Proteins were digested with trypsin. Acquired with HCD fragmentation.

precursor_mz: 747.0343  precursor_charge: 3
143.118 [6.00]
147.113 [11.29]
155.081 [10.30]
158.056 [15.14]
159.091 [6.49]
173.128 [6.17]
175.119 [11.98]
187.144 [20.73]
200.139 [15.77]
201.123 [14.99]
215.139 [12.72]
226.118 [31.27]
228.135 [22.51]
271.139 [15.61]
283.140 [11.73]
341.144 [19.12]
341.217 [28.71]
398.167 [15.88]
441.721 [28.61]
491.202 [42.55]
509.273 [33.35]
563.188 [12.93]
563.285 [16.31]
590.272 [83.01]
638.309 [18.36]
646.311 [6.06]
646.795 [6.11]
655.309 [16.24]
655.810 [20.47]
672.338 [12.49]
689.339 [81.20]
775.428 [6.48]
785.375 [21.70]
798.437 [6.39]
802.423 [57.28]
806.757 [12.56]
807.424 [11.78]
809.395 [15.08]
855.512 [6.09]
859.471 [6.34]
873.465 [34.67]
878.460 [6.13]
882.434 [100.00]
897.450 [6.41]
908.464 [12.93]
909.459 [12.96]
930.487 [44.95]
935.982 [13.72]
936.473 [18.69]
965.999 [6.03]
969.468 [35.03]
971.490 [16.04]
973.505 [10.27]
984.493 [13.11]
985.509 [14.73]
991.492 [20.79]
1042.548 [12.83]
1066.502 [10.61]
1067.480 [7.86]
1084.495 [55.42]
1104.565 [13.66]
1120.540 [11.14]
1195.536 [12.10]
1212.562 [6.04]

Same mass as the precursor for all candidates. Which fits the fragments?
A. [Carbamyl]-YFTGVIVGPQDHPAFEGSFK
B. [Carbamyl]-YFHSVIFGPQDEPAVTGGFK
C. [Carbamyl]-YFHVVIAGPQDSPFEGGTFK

Option: C; peptide: [Carbamyl]-YFHVVIAGPQDSPFEGGTFK. Matching b and y ions: 4 for A, 3 for B and 16 for C.

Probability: 0.99
Labelled peaks:
- 882.434: y(8)
- 590.272: b(4)
- 689.339: b(5)
- 802.423: b(6)
- 1084.495: y(10)
- 930.487: b(8)
- 491.202: b(3)
- 969.468: y(9)
- 873.465: b(7)
- 509.273: y(5)
- 226.118: internal PQ
- 341.217: internal VIAG
- 441.721: y(8) 2+
- 785.375: y(7)
- 655.810: y(12) 2+ M+1
- 341.144: internal PQD
- 638.309: y(6)
- 655.309: y(12) 2+
- 398.167: internal GPQD
- 1195.536: y(11)-NH3
- 283.140: internal GPQ
- 147.113: y(1)
- 155.081: internal GP
- 1067.480: y(10)-NH3
- 646.795: y(12)-NH3 2+
- 1212.562: y(11)